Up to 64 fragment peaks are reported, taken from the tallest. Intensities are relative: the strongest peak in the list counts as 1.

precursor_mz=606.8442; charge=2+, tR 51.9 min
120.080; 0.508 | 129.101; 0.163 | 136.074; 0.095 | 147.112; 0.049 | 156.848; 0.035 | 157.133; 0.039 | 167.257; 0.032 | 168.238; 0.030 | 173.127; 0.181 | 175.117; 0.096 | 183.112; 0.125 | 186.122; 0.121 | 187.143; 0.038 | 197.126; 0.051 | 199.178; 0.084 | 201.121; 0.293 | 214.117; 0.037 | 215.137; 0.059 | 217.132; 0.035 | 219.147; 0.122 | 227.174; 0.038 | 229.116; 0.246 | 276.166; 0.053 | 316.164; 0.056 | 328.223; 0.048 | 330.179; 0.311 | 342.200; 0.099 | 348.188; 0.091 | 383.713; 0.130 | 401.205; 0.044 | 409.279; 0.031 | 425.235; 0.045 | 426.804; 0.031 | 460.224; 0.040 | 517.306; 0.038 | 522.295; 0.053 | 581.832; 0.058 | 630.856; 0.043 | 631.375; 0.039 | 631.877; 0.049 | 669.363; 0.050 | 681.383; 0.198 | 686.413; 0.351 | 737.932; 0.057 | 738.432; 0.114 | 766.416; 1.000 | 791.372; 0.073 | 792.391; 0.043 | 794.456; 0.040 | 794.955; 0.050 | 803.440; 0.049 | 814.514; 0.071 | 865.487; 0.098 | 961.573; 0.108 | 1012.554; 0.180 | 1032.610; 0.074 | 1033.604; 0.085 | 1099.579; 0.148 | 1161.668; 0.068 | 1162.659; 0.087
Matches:
* ISFVPFAIYR (0.99)
Theoretical neutral mass: 1211.6703 Da | Explained intensity: 52% | Backbone bonds with an ion: 7 of 9 | Residues the ladder does not order: A7-Y9
Annotation: 120.080 [F immonium]; 136.074 [Y immonium]; 173.127 [a2]; 175.117 [y1]; 183.112 [b2-H2O]; 197.126 [internal VP]; 201.121 [b2]; 316.164 [internal PFA]; 330.179 [b3-H2O]; 348.188 [b3]; 383.713 [y6^2+]; 522.295 [y4]; 669.363 [y5]; 766.416 [y6]; 865.487 [y7]; 1012.554 [y8]; 1099.579 [y9]
Apparently also in the isolation window: LDLITVEAFKPILSTR [z=3] - 229.116 [b2]; 276.166 [y2]; 342.200 [b3]; 686.413 [y6]; 961.573 [y8]; 1032.610 [y9]

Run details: The proteins underwent trypsin digestion. The measurements used Orbitrap Exploris 480 as the mass spectrometer and HCD for fragmentation.